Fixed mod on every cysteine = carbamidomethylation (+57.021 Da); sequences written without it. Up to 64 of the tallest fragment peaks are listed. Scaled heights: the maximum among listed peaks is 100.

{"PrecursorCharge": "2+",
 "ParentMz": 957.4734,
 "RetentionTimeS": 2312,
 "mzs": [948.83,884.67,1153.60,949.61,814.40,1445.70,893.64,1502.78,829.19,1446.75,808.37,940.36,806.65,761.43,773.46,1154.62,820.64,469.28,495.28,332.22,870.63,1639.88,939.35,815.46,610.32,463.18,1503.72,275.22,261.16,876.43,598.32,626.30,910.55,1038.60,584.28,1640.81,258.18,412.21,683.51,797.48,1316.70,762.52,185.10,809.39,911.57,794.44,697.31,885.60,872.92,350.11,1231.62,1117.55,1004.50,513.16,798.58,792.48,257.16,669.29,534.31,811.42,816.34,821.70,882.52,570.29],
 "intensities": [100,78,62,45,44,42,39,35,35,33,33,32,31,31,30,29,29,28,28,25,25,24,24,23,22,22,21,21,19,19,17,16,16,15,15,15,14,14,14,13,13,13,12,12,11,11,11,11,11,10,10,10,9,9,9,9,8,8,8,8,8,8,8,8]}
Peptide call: AVNREINLQDYEGHQK (prob. 0.99)
Calculated mass: 1912.9391 Da | Precursor mass error: -3.6 ppm | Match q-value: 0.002 | Order not fixed by the main ion series: A1-V2, N3-E5
Peak identities: 275.22 is y2 +QK; 412.21 is y3 +H; 469.28 is y4 +G; 598.32 is y5 +E; 761.43 is y6 +Y; 876.43 is y7 +D; 1004.50 is y8 +Q; 1117.55 is y9 +L; 1231.62 is y10 +N; 872.92 is y14^2+; 570.29 is b5; 683.51 is b6 +I; 797.48 is b7 +N; 910.55 is b8 +L; 1038.60 is b9 +Q; 1153.60 is b10 +D; 1316.70 is b11 +Y; 1445.70 is b12 +E; 1502.78 is b13 +G; 1639.88 is b14 +H; 820.64 is b14^2+; 884.67 is b15^2+ +Q; 258.18 is y2-17; 806.65 is y13-18^2+; 882.52 is a8; 257.16 is a3 or y2-18; 948.83 is precursor-18^2+; 762.52 is y6 iso1; 911.57 is b8 iso1; 1154.62 is b10 iso1; 1446.75 is b12 iso1; 1503.72 is b13 iso1; 1640.81 is b14 iso1

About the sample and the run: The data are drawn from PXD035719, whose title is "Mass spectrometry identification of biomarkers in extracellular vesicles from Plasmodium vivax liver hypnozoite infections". Plasma-derived extracellular vesicles from P. vivax-infected liver-chimeric FRG huHep mice were profiled by proteomics. Mice were uninfected, infected by mosquito bite or intravenous sporozoites, and some were treated with MMV048, tafenoquine or DMSO to enrich latent hypnozoites. The aim is to find parasite proteins in EVs as hypnozoite biomarkers. Protease for the digest: trypsin. Tandem mass spectra were obtained on Orbitrap Fusion Lumos by means of HCD fragmentation. Fragment tolerance: 0.5 m/z.